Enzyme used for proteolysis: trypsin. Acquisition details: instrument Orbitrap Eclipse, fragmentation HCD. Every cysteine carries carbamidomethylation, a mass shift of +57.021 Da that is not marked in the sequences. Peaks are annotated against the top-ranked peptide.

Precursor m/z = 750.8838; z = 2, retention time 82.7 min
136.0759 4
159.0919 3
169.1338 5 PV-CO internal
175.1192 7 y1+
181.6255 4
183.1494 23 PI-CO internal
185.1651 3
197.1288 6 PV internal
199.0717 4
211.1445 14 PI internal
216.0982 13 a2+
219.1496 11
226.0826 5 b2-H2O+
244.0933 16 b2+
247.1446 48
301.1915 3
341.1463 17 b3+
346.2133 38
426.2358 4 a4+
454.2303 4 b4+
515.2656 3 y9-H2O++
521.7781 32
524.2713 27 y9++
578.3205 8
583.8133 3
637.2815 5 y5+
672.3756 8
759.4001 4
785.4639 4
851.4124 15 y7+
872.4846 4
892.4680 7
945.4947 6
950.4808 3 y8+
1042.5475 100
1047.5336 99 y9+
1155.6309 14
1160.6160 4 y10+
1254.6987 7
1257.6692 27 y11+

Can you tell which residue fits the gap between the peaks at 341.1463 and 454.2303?
gap=113.0840; residue=leucine or isoleucine (L/I); residue mass=113.0841

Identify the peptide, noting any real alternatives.
NEPIPVTLAMMER - 0.99
Probable second peptide in the scan: VFVLPCIQQIQR/2 at m/z 750.92, with b2+ 247.1446, b3+ 346.2133, y5+ 672.3756, y6+ 785.4639, y7+ 945.4947, y8+ 1042.5475, y9+ 1155.6309, y10+ 1254.6987